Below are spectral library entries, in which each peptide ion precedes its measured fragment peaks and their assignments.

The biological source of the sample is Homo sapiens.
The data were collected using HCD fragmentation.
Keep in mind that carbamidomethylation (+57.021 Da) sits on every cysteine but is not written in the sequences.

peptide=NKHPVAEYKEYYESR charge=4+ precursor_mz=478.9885
[110.072,30] [Imm-H]
[129.103,37]
[136.077,40] [Imm-Y]
[169.135,26] [PV-CO internal]
[197.130,8] [PV internal]
[231.126,22]
[239.091,28]
[243.147,15] [b2]
[253.147,25]
[262.153,33] [y2]
[262.987,10]
[274.671,100]
[288.669,19] [b5(2+)]
[362.195,28] [b3-H2O]
[380.207,33] [b3]
[388.710,10] [b7(2+)]
[391.196,24] [y3]
[454.975,9]
[458.752,8]
[460.892,12]
[470.230,18]
[470.478,14]
[474.734,28] [precursor-NH3(4+)]
[474.984,47] [precursor-NH3(4+) isotope]
[499.258,11]
[511.916,69] [y12(3+)]
[534.280,15]
[542.257,10]
[545.256,15]
[554.260,29] [y4]
[569.270,24] [y8(2+)]
[592.962,15]
[593.296,31]
[600.304,10] [y14(3+)]
[603.963,10]
[669.310,91] [y10(2+)]
[717.326,26] [y5]
[767.373,10] [y12(2+)]
[790.877,9]
[846.370,17] [y6]
Certainty: 0.99

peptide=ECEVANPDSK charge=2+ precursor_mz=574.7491
[127.087,25]
[129.066,56]
[129.102,28] [y1-H2O]
[147.113,16] [y1]
[155.082,20]
[158.093,22] [AN-CO internal]
[171.076,10]
[175.119,17]
[181.061,14]
[183.113,11]
[186.087,45] [AN internal]
[199.072,11]
[204.134,12]
[234.145,47] [y2]
[244.075,29]
[253.130,11]
[262.086,12] [a2]
[272.070,75] [b2-H2O]
[290.081,25] [b2]
[300.119,15] [PDS internal]
[310.104,25]
[401.113,37] [b3-H2O]
[405.212,17]
[419.125,10] [b3]
[428.214,14] [y4-H2O]
[446.225,100] [y4]
[453.738,59]
[542.295,18]
[560.267,25] [y5]
[631.304,53] [y6]
[639.347,47]
[696.369,26]
[703.342,11]
[730.371,24] [y7]
[779.408,10]
[809.416,80]
[841.407,11] [y8-H2O]
[859.416,19] [y8]
[906.469,22]
[963.489,26]
Certainty: 0.99

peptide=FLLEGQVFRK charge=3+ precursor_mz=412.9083
[102.056,3] [Imm-E]
[103.055,6]
[110.072,4]
[120.081,100] [Imm-F]
[129.103,6] [y1-H2O]
[130.087,3] [y1-NH3]
[136.076,4]
[143.119,7]
[147.114,5] [y1]
[157.133,1]
[162.091,3]
[173.129,17]
[186.088,1] [GQ internal]
[199.181,5]
[201.087,1]
[201.124,6]
[207.113,7]
[215.139,7] [LE-CO internal]
[233.165,13] [a2]
[235.107,1]
[243.134,3] [LE internal]
[261.160,3] [b2]
[368.220,3]
[401.193,1]
[422.241,3]
[432.239,2] [y7(2+)]
[445.714,5]
[450.284,4] [y3]
[488.784,5] [y8(2+)]
[502.258,1]
[545.764,1]
[549.350,3] [y4]
[559.297,2]
[655.319,7]
[690.338,3]
[717.392,1]
[734.432,10] [y6]
[819.386,4]
[863.475,8] [y7]
[890.419,9]
Certainty: 0.99

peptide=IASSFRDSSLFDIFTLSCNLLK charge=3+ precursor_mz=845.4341
[110.072,11]
[120.081,100] [Imm-F]
[129.103,12] [y1-H2O]
[130.087,10] [y1-NH3]
[136.076,9]
[147.113,19] [y1]
[157.134,26] [a2]
[159.092,7]
[185.129,30] [b2]
[187.145,7] [y3(2+)]
[201.124,14] [SL internal]
[233.165,7]
[249.124,8] [FT internal]
[260.197,12] [y2]
[263.102,10] [FD internal]
[275.081,6] [CN internal]
[376.187,8] [LFD internal]
[475.195,9] [LSCN internal]
[487.324,7] [y4]
[518.773,6]
[588.283,6]
[647.356,18] [y5]
[654.811,7] [b12-H2O(2+)]
[663.821,38] [b12(2+)]
[734.387,55] [y6]
[847.470,31] [y7]
[933.452,8] [b9-H2O]
[948.519,50] [y8]
[951.452,19] [b9]
[961.983,8]
[1036.548,8] [a10]
[1064.539,22] [b10]
[1077.593,7]
[1095.586,42] [y9]
[1142.513,23]
[1211.602,11] [b11]
[1213.549,12]
[1323.697,7] [y11]
[1326.633,66] [b12]
[1439.717,15] [b13]
Certainty: 0.99